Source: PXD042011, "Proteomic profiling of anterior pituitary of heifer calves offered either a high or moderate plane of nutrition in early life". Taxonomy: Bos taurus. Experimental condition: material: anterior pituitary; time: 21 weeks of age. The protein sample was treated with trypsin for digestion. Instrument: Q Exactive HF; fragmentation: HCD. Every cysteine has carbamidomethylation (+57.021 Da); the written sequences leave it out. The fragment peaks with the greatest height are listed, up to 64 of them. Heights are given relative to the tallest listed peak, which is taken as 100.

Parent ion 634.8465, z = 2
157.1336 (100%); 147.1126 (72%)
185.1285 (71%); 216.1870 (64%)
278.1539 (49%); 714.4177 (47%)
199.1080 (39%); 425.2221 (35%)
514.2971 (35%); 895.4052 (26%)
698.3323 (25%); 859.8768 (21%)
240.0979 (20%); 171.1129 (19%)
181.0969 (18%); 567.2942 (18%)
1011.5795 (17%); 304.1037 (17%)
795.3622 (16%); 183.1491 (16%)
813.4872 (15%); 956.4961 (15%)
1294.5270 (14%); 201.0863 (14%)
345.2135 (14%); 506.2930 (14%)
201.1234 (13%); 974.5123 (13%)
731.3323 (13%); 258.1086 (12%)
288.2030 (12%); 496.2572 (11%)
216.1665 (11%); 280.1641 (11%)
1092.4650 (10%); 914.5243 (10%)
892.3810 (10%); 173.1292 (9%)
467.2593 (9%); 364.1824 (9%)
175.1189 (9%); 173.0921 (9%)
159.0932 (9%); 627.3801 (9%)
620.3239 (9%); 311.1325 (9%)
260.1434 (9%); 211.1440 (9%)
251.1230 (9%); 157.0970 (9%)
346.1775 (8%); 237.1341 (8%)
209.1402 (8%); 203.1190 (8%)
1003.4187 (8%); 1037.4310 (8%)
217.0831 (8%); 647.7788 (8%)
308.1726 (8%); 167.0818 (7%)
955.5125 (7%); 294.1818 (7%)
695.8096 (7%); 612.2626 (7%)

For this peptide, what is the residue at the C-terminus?
R, that is, arginine.

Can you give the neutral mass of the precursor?
Using (m/z − 1.00728) × 2, the mass is 1267.678 Da.

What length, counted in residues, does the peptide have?
The peptide is 12 residues long.

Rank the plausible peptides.
AGEPTVSLPELR
Confidence: confident

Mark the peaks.
175.1189 -> y1, 240.0979 -> b3-H2O, 258.1086 -> b3, 288.2030 -> y2, 506.2930 -> y9^2, 514.2971 -> y4, 627.3801 -> y5, 714.4177 -> y6, 813.4872 -> y7, 914.5243 -> y8, 1011.5795 -> y9

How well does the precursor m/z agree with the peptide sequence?
Calculated m/z 634.8459 implies an error of +1.0 ppm.

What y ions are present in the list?
y1, y2, y4, y5, y6, y7, y8 and y9.

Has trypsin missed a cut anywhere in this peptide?
The peptide contains none.